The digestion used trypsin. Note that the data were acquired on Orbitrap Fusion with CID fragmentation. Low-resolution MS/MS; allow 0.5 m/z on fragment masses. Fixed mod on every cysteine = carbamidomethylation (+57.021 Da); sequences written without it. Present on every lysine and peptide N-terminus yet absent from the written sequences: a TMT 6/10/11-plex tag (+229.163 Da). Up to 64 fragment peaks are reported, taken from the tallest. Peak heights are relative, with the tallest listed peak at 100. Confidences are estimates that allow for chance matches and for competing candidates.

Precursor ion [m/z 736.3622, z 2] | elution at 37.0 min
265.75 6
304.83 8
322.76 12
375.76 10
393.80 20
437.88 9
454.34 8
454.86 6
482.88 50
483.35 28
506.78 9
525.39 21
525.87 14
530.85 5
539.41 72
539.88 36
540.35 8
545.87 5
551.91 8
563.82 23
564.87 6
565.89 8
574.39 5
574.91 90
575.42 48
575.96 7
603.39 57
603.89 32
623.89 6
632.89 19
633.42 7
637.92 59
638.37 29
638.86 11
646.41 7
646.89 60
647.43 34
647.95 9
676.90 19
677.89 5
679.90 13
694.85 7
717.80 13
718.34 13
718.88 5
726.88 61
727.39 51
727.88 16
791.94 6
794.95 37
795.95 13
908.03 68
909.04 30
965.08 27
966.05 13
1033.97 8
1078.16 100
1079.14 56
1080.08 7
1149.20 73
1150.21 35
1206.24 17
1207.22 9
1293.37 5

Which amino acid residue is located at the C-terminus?
Cysteine (C).

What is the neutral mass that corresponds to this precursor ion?
1470.710 Da, from (m/z − 1.00728) × 2.

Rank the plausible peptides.
AHNQDLGLAGSC (almost certain)

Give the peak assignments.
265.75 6 y2
304.83 8 y3-H2O
322.76 12 y3
375.76 10 y4-H2O
393.80 20 y4
437.88 9 b2
454.34 8 b6^2
454.86 6 ?
482.88 50 b7^2
483.35 28 ?
506.78 9 y5
525.39 21 ?
525.87 14 ?
530.85 5 ?
539.41 72 b8^2
539.88 36 ?
540.35 8 ?
545.87 5 y6-H2O
551.91 8 b3
563.82 23 y6
564.87 6 y6+i
565.89 8 ?
574.39 5 ?
574.91 90 b9^2
575.42 48 ?
575.96 7 ?
603.39 57 ?
603.89 32 ?
623.89 6 ?
632.89 19 ?
633.42 7 ?
637.92 59 ?
638.37 29 ?
638.86 11 ?
646.41 7 ?
646.89 60 ?
647.43 34 ?
647.95 9 ?
676.90 19 y7
677.89 5 y7+i
679.90 13 b4
694.85 7 ?
717.80 13 ?
718.34 13 ?
718.88 5 ?
726.88 61 prec-H2O^2
727.39 51 ?
727.88 16 ?
791.94 6 y8
794.95 37 b5
795.95 13 b5+i
908.03 68 b6
909.04 30 b6+i
965.08 27 b7
966.05 13 b7+i
1033.97 8 y10
1078.16 100 b8
1079.14 56 b8+i
1080.08 7 ?
1149.20 73 b9
1150.21 35 b9+i
1206.24 17 b10
1207.22 9 b10+i
1293.37 5 b11

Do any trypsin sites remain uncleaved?
No missed sites.

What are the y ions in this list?
y2, y3, y4, y5, y6, y7, y8 and y10.